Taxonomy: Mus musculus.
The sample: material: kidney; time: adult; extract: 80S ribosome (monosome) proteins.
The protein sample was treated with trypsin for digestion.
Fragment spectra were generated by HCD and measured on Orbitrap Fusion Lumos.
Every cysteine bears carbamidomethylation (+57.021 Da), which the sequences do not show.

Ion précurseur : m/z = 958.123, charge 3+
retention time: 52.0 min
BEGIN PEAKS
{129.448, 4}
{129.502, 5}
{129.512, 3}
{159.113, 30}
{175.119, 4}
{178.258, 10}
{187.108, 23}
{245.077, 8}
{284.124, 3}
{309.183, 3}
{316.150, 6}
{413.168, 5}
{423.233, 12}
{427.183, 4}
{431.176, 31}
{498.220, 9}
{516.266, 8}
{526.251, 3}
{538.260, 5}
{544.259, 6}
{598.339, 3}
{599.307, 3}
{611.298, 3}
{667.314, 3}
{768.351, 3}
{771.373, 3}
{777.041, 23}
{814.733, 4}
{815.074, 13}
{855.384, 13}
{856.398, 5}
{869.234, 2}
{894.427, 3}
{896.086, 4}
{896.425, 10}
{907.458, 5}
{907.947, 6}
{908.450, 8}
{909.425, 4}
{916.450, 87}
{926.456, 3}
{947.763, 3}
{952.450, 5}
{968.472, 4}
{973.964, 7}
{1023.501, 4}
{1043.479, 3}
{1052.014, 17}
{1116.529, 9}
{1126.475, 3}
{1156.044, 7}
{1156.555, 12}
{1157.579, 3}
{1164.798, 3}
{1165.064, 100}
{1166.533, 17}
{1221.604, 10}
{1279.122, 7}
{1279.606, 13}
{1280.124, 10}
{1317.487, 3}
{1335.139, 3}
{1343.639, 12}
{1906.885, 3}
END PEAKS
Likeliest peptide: SVEDLPEGVDPSRKEEHLSTEDFTR
Estimated confidence: 99%
Mods: none | Molecular formula: C121H190N34O47 | Calculated mass: 2871.3523 Da | Explained intensity: 76% | Backbone bonds with an ion: 16 of 24 | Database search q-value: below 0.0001 | Source protein: Villin-1 (Vil1, Q62468) | Location: 776-800 | Taxon: Mus musculus | Measured neutral mass: 2871.347 Da | Residues whose order the peaks leave open: S1-V2, P11-H17, F23-T24
Marked peaks: 159.113 (a2); 175.119 (y1); 187.108 (b2); 245.077 (internal ED); 284.124 (internal PEG); 316.150 (b3); 413.168 (b4-H2O); 423.233 (y3); 431.176 (b4); 498.220 (internal PEGVD); 516.266 (a5); 526.251 (b5-H2O); 538.260 (y4); 544.259 (b5); 667.314 (y5); 768.351 (y6); 855.384 (y7); 896.086 (y23 3+); 896.425 (y23 3+ 13C); 907.458 (y15-H2O 2+); 907.947 (y15-NH3 2+); 908.450 (b9-H2O); 916.450 (y15 2+); 926.456 (b9); 952.450 (precursor-NH3 3+); 968.472 (y8); 973.964 (y16 2+); 1023.501 (y17 2+); 1043.479 (y18-NH3 2+); 1052.014 (y18 2+); 1116.529 (y19 2+); 1156.044 (y20-H2O 2+); 1156.555 (y20-NH3 2+); 1165.064 (y20 2+); 1221.604 (y21 2+); 1279.122 (y22 2+); 1335.139 (y23-NH3 2+); 1343.639 (y23 2+)